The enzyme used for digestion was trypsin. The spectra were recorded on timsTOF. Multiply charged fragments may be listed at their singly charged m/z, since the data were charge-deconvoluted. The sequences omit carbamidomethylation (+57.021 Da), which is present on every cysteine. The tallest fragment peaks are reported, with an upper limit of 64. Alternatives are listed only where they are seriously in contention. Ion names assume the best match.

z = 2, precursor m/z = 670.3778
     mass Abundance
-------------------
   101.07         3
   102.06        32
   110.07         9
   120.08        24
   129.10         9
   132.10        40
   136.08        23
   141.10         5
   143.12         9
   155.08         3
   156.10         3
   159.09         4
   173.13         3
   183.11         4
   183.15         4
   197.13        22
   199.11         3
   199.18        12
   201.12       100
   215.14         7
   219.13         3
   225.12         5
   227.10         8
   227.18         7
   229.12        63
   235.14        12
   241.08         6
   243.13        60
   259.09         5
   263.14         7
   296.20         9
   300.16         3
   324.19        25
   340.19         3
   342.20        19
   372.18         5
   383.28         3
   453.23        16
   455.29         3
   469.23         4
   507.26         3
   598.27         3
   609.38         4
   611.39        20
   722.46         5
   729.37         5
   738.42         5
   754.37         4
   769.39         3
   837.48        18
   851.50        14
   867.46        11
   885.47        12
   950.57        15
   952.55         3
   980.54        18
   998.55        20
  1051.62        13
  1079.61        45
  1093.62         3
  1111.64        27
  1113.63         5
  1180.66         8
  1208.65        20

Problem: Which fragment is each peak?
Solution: 132.10 (y1 +L); 729.37 (y6); 885.47 (y7 +R); 998.55 (y8 +L); 1111.64 (y9 +L); 229.12 (b2 +DI); 342.20 (b3 +L); 455.29 (b4 +L); 611.39 (b5 +R); 837.48 (b7 +PE); 950.57 (b8 +L); 1079.61 (b9 +E); 1208.65 (b10 +E); 243.13 (y2-H2O); 372.18 (y3-H2O); 867.46 (y7-H2O); 980.54 (y8-H2O); 1093.62 (y9-H2O); 324.19 (b3-H2O); 201.12 (a2); 1051.62 (a9); 1180.66 (a10); 199.11 (PE-CO internal); 199.18 (IL-CO internal); 227.10 (PE internal); 227.18 (IL internal); 241.08 (EE-H2O internal); 259.09 (EE internal); 340.19 (PEL internal); 383.28 (LLR internal); 469.23 (PELE internal); 598.27 (PELEE internal); 102.06 (E immonium)

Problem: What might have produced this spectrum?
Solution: {"DILLRPELEEL": "99%"}

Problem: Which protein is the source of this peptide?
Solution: NADH-cytochrome b5 reductase 3 (Cyb5r3, Q9DCN2), residues 215 to 225.